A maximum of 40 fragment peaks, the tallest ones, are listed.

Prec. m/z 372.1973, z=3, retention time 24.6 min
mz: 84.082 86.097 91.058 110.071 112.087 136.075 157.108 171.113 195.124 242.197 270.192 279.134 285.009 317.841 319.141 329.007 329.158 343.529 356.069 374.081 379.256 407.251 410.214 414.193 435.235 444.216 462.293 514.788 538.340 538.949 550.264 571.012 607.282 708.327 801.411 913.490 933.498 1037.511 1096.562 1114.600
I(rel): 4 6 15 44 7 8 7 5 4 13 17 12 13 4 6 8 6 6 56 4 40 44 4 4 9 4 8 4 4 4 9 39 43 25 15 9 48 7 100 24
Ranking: {"RIHTGDRPY": 0.99}
Calculated mass: 1113.5679 Da; Precursor mass error: +1.9 ppm; Matched intensity: 50%; Measured neutral mass: 1113.570 Da; Order taken from the database: R1-I2
Fragment matches:
279.13  y2
435.24  y3
550.26  y4
607.28  y5
708.33  y6
270.19  b2
407.25  b3
933.50  b8
414.19  y7-H2O++
195.12  b3-H2O++
410.21  b7-NH3++
242.20  a2
379.26  a3
329.16  int GDR
86.10  imm. L/I
110.07  imm. H
112.09  imm. R-NH3
136.08  imm. Y

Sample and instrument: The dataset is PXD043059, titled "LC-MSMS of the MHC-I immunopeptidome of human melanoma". The sample under study is from Homo sapiens. Conditions of this sample: extract: MHC class I immunoprecipitated peptides. Was there a digestion step? No, the peptides were measured without protease treatment. Which instrument? orbitrap.